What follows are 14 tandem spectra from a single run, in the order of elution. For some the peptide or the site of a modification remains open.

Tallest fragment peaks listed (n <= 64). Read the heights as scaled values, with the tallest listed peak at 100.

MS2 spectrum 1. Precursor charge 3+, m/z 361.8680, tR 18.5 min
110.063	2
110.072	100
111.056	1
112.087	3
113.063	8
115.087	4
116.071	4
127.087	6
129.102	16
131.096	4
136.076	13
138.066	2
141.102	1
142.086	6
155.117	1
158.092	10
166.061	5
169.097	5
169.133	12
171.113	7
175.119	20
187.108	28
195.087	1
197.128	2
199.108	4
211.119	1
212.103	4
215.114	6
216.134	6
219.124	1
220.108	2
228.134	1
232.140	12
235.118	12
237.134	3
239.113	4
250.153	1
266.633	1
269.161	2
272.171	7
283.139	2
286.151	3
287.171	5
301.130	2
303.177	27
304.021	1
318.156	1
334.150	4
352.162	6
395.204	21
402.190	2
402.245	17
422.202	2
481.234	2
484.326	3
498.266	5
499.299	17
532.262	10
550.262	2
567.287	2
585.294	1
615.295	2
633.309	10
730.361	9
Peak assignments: {"y1 +R": 175.119, "y2 +G": 232.140, "y3 +A": 303.177, "y4 +V": 402.245, "y5 +P": 499.299, "y5 2+": 250.153, "b2 +SK": 216.134, "b3 +A": 287.171, "b5 +PN": 498.266, "b6 +S": 585.294, "y1-NH3": 158.092, "y2-NH3": 215.114, "y3-NH3": 286.151, "b2-NH3": 199.108, "b3-H2O": 269.161, "b6-H2O": 567.287, "VAG internal": 228.134, "APN internal": 283.139, "immonium R-NH3": 112.087}
Assignment: SKAPNSPVAGR
Confidence: very high
Likely also present: DVHPTHYGR, 3+, precursor 361.18. Ions: b3 352.162, y3 395.204, y4 532.262, b5 550.262, y5 633.309, y6 730.361

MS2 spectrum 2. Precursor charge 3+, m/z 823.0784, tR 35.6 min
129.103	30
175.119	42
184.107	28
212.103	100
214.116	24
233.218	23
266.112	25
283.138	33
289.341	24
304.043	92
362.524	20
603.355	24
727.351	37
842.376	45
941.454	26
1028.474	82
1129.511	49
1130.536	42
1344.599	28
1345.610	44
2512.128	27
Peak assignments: {"y1 +R": 175.119, "y6": 727.351, "y7 +D": 842.376, "y8 +V": 941.454, "y9 +S": 1028.474, "y10 +T": 1129.511, "y12 +NT": 1344.599, "b2 +NP": 212.103, "b3 +A": 283.138, "b3-NH3": 266.112, "a2": 184.107, "y12 iso1": 1345.610}
Assignment: NPAADKVNVTINTTSVDTNHAER
Confidence: high

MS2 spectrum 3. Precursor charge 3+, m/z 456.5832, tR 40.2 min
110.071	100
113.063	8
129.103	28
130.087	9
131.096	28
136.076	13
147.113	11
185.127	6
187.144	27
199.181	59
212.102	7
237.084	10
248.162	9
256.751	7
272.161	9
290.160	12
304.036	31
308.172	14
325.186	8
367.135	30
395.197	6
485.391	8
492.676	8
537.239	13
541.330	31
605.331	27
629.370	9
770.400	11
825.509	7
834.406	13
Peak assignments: {"y1 +K": 147.113, "y2 +T": 248.162, "y3 +M[Oxidation]": 395.197, "y5 +PL": 605.331, "y8 +GGD": 834.406, "y1-H2O": 129.103, "y1-NH3": 130.087, "a2": 199.181, "GIH internal": 308.172, "HGGD internal": 367.135, "immonium H": 110.071}
Assignment: IIGIHGGDPLM[Oxidation]TK
Confidence: high

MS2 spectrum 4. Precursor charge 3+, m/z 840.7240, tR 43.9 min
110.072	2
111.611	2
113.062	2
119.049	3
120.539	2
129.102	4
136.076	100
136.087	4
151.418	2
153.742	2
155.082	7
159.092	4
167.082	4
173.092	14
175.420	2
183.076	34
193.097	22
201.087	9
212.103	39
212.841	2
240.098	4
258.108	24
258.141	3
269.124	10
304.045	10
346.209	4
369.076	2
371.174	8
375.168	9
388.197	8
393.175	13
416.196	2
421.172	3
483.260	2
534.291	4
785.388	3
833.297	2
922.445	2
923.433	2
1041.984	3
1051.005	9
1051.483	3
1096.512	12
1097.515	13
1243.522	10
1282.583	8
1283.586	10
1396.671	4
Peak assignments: {"y3 +AQK": 346.209, "y5 +ST": 534.291, "y7 +NH": 785.388, "y8 +H": 922.445, "y10 +SS": 1096.512, "y11 +W": 1282.583, "b2 +EA": 201.087, "b3 +G": 258.108, "b4 +Y": 421.172, "y1-H2O": 129.102, "y2-NH3": 258.141, "y19-NH3 2+": 1041.984, "b2-H2O": 183.076, "b3-H2O": 240.098, "a2": 173.092, "a4": 393.175, "PN internal": 212.103, "PNG internal": 269.124, "YPN internal": 375.168, "immonium H": 110.072, "immonium Y": 136.076, "immonium W": 159.092, "y10 iso1": 1097.515, "y11 iso1": 1283.586}
Assignment: EAGYPNGFSTTLWSSHNHSTAQK
Confidence: high

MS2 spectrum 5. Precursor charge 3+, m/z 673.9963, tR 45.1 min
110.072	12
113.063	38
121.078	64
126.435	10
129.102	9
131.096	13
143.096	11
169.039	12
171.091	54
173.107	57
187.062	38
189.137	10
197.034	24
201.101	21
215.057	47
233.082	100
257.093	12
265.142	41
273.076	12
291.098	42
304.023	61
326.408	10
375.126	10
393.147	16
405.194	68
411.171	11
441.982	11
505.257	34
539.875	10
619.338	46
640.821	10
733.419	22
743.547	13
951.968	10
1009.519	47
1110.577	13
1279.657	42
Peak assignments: {"y3 +EEK": 405.194, "y8": 1009.519, "y8 2+": 505.257, "y9 +T": 1110.577, "y1-H2O": 129.102}
Assignment: KYNC[Nethylmaleimide]IYTIKSEFEEK
Confidence: low

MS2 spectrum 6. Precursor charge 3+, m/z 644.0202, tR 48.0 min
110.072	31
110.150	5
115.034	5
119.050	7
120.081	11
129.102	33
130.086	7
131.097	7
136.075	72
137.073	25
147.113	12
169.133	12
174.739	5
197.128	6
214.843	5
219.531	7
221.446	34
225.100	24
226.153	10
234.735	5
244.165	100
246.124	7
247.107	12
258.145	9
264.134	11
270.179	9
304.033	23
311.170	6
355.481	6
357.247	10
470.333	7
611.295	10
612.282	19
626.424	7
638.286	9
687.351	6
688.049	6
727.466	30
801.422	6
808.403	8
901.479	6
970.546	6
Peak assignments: {"y1 +K": 147.113, "y2 +P": 244.165, "y3 +L": 357.247, "y4 +L": 470.333, "y6 +GV": 626.424, "y7 +T": 727.466, "y16 2+": 901.479, "y1-H2O": 129.102, "y1-NH3": 130.086, "y2-H2O": 226.153, "b5-H2O": 611.295, "b5-NH3": 612.282, "b7-NH3": 808.403, "a2": 264.134, "PV-CO internal": 169.133, "PV internal": 197.128, "TGV internal": 258.145, "GVL internal": 270.179, "PVN internal": 311.170, "immonium H": 110.072, "immonium Y": 136.075}
Assignment: QYLSHPVNTYTGVLLPK
Confidence: high

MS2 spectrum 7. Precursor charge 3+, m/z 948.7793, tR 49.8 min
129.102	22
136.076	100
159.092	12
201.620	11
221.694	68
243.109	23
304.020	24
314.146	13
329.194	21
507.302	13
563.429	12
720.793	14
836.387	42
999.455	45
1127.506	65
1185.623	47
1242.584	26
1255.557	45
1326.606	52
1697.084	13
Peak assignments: {"y3 +PGR": 329.194, "y7": 836.387, "y8 +Y": 999.455, "y10 +GA": 1127.506, "y12 +GA": 1255.557, "y13 +A": 1326.606, "b3 +AGN": 243.109, "b4 +A": 314.146, "b14": 1242.584, "immonium Y": 136.076}
Assignment: AGNAQTTGDLAGANYIAGAGAYTYNEPGR
Confidence: high

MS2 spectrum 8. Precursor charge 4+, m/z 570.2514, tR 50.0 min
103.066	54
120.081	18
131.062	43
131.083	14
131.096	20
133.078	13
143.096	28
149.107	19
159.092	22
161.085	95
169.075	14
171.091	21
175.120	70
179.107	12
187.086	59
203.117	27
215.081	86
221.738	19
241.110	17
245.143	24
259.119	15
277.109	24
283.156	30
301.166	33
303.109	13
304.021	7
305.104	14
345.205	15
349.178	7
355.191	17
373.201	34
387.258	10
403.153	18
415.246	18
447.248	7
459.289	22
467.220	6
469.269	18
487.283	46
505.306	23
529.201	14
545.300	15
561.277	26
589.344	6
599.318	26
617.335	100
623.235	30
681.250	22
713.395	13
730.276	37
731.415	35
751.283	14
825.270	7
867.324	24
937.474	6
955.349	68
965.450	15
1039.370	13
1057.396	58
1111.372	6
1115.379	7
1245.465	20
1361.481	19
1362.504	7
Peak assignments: no ion series assigned
Assignment: unassigned

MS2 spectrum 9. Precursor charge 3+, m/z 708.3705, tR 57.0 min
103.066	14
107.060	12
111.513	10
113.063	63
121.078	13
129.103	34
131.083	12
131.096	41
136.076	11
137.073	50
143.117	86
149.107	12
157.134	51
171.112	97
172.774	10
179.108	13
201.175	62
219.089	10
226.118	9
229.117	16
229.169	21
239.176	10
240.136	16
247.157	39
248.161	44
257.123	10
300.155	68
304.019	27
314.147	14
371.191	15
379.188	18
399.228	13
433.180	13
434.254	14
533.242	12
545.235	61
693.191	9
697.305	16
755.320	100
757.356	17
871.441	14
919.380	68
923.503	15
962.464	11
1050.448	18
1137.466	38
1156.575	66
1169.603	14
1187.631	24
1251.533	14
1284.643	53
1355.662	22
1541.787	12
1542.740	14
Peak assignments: {"y2 +TK": 248.161, "y4 +SV": 434.254, "y9": 1156.575, "y11 +GA": 1284.643, "y12 +A": 1355.662, "b2 +VA": 171.112, "b4 +ID": 399.228, "y1-H2O": 129.103, "a2": 143.117, "GAP internal": 226.118, "NAA internal": 257.123, "AID internal": 300.155, "NAAG internal": 314.147, "AIDA internal": 371.191}
Assignment: VAIDAINAAGAPHC[Nethylmaleimide]FLSVTK
Confidence: high

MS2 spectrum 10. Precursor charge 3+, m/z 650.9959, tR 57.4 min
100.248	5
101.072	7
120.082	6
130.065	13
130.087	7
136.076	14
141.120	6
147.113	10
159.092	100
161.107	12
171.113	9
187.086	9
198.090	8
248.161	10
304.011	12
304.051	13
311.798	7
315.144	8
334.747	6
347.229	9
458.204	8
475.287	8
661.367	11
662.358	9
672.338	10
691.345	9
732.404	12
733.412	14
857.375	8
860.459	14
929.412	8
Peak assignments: {"y1 +K": 147.113, "y2 +T": 248.161, "y3 +V": 347.229, "y4 +Q": 475.287, "y5 +W": 661.367, "y6 +A": 732.404, "y8 +GA": 860.459, "y1-NH3": 130.087, "b5-H2O": 458.204, "b7-H2O": 672.338, "a2": 171.113, "WQ internal": 315.144, "immonium Q": 101.072, "immonium Y": 136.076, "immonium W": 159.092}
Assignment: TPGGYTIWNTGAAWQVTK
Confidence: high

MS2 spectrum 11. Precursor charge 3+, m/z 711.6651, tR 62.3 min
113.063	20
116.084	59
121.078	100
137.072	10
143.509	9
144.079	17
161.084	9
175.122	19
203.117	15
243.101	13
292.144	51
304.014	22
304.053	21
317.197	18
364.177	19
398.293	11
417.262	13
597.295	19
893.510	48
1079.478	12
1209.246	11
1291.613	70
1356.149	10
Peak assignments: no ion series assigned
Assignment: no reliable match

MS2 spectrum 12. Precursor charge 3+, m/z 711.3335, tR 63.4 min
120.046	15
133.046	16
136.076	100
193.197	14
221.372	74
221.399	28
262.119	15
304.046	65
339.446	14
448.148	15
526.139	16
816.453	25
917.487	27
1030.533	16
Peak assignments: {"y7": 816.453, "y8 +T": 917.487, "b4": 448.148, "immonium Y": 136.076}
Assignment: GM[Oxidation]DQYAEQLYTDVVDLQK
Confidence: low

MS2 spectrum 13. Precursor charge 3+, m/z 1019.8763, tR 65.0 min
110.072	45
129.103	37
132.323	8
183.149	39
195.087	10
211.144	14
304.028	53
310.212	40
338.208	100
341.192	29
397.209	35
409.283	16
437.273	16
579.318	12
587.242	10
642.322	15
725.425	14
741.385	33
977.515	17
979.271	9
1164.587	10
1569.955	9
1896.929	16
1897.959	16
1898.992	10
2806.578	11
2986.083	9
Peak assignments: {"y3 +GHK": 341.192, "y6 +SVD": 642.322, "y7 +V": 741.385, "y9 +HV": 977.515, "y17": 1896.929, "b3 +[Gln->pyro-Glu]-QLI": 338.208, "b4 +V": 437.273, "y1-H2O": 129.103, "a3": 310.212, "a4": 409.283, "PL-CO internal": 183.149, "GH internal": 195.087, "PL internal": 211.144, "PLAD internal": 397.209, "immonium H": 110.072}
Assignment: [Gln->pyro-Glu]-QLIVPLADSLKPGTYTVDWHVVSVDGHK
Confidence: high

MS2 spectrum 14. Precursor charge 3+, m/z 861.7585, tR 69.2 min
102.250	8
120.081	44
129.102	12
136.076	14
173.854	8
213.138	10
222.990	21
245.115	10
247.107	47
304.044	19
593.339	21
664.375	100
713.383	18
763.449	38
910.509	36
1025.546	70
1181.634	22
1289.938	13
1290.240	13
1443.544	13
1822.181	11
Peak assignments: {"y5": 593.339, "y6 +A": 664.375, "y7 +V": 763.449, "y8 +F": 910.509, "y9 +D": 1025.546, "y11 +GV": 1181.634, "b6": 713.383, "immonium F": 120.081}
Assignment: DKQDLIFGC[Nethylmaleimide]EQGVDFVAASFIR
Confidence: high

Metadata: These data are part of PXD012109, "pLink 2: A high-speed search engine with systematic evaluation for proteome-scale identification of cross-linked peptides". Organism: Escherichia coli. Benchmarking study for the cross-linked peptide search engine pLink 2 using 15N metabolically labeled datasets. This run belongs to the E. coli disulfide (SS) dataset: periplasmic proteins from unlabeled and 15N-labeled E. coli cells mixed 1:1, used to evaluate identification precision of native disulfide cross-links. E. coli BL21 grown in unlabeled or 15N M9, cells mixed 1:1; periplasmic proteins released by osmotic shock with NEM, TCA precipitated, trypsin digested, fractionated; nano LC-MS/MS on Q Exactive HF. Recorded for this sample: material: periplasmic proteins; medium: M9 medium; mixed: unlabeled and 15N-labeled cells; fraction: 7. Enzyme used for proteolysis: trypsin. How were the ions fragmented? By HCD.